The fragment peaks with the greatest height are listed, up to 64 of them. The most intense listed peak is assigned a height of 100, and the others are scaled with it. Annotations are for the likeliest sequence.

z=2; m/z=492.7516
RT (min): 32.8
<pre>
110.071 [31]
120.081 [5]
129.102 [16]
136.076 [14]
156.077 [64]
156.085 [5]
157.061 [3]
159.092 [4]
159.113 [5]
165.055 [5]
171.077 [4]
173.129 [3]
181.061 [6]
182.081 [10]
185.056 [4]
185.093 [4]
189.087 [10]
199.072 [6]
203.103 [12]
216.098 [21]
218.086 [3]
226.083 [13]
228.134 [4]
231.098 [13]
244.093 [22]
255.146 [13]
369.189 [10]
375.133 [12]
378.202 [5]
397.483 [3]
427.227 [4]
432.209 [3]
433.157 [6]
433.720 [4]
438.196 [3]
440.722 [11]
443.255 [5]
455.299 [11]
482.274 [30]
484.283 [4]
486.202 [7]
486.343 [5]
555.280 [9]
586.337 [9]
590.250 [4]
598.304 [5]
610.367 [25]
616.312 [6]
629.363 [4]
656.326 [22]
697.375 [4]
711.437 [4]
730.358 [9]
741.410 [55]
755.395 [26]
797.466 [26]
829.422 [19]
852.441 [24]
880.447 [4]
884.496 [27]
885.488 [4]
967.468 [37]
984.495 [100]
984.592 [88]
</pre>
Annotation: {"y1": 156.077, "y2": 255.146, "y3": 369.189, "y4": 482.274, "y5": 610.367, "y6": 741.410, "b2": 244.093, "b3": 375.133, "b5": 616.312, "b6": 730.358, "b7": 829.422, "y7-H2O": 852.441, "b2-H2O": 226.083, "b4-NH3": 486.202, "b5-H2O": 598.304, "a2": 216.098, "precursor": 984.495, "internal KLNV": 455.299, "Imm-H": 110.071}
Putative IDs: {"NEMKLNVH": 0.99}
Modifications: none
Calculated mass: 983.4859 Da
Explained intensity: 51%
Bond coverage: 6 of 7
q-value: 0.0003
Protein: Thioredoxin reductase-like selenoprotein T (SELENOT, P62341)
Organism: Homo sapiens
Observed mass: 983.489 Da

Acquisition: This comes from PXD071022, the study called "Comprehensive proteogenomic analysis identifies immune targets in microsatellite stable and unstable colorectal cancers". Organism(s): Homo sapiens. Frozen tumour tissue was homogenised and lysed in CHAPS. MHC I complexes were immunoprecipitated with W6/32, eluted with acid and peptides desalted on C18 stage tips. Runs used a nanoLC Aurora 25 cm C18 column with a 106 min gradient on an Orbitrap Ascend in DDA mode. Recorded for this sample: material: primary tumor tissue (large intestine); clinical group: colorectal adenocarcinoma; extract: HLA class I peptides (W6/32 immunoprecipitation). No protease digestion was performed before the peptides were measured. These spectra were measured on Orbitrap Ascend.